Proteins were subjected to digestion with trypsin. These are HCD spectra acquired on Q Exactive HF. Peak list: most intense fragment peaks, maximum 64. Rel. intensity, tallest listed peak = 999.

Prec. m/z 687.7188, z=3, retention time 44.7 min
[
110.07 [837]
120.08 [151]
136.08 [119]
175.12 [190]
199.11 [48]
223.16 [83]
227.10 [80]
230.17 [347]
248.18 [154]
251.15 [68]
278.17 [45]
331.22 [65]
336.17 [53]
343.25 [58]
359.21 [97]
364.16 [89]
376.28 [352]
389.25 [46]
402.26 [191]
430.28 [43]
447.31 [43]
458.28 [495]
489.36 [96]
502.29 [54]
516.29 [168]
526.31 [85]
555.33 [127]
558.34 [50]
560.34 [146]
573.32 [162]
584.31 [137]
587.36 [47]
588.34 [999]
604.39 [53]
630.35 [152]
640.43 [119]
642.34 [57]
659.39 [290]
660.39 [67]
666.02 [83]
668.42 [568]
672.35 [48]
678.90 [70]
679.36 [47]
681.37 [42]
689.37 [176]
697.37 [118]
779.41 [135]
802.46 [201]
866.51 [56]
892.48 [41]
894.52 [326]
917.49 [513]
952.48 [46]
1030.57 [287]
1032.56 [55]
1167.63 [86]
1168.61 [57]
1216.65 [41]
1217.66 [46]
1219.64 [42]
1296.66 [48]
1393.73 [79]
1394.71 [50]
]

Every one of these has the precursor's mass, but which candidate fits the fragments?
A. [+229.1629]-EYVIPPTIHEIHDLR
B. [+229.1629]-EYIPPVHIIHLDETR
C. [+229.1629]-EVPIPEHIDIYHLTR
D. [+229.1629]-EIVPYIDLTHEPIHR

C - [+229.1629]-EVPIPEHIDIYHLTR.

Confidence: 0.99
Interpreted peaks:
- 175.12: y1
- 389.25: y3
- 526.31: y4
- 689.37: y5
- 802.46: y6
- 917.49: y7
- 1030.57: y8
- 1167.63: y9
- 584.31: y9 2+
- 1296.66: y10
- 1393.73: y11
- 697.37: y11 2+
- 359.21: b1
- 458.28: b2
- 555.33: b3
- 668.42: b4
- 894.52: b6
- 516.29: b7 2+
- 630.35: b9 2+
- 672.35: y5-NH3
- 331.22: a1
- 430.28: a2
- 640.43: a4
- 199.11: internal PE-CO
- 223.16: internal HI-CO
- 227.10: internal PE
- 251.15: internal HI
- 364.16: internal PEH
- 110.07: imm(H)
- 136.08: imm(Y)
- 230.17: tag ion